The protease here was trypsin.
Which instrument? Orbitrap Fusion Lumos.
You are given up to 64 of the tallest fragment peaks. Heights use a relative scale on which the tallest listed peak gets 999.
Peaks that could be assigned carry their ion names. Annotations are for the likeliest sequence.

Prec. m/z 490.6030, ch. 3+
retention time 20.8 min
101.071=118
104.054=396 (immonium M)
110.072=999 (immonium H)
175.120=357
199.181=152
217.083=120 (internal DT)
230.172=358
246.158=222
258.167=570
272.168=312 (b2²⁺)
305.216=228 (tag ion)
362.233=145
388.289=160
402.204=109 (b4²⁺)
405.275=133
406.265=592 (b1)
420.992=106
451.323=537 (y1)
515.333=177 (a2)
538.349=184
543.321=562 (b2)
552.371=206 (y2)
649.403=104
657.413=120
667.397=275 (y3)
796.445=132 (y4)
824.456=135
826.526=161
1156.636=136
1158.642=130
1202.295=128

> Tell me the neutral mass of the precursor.
The calculation (m/z − 1.00728) × 3 returns 1468.787 Da.

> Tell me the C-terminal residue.
Lysine (K).

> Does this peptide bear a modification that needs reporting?
Yes, the peptide bears a TMTpro tag on the N-terminus and a TMTpro tag on K7.

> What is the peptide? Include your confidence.
[+304.2071]-THMEDTK[+304.2071] - 0.99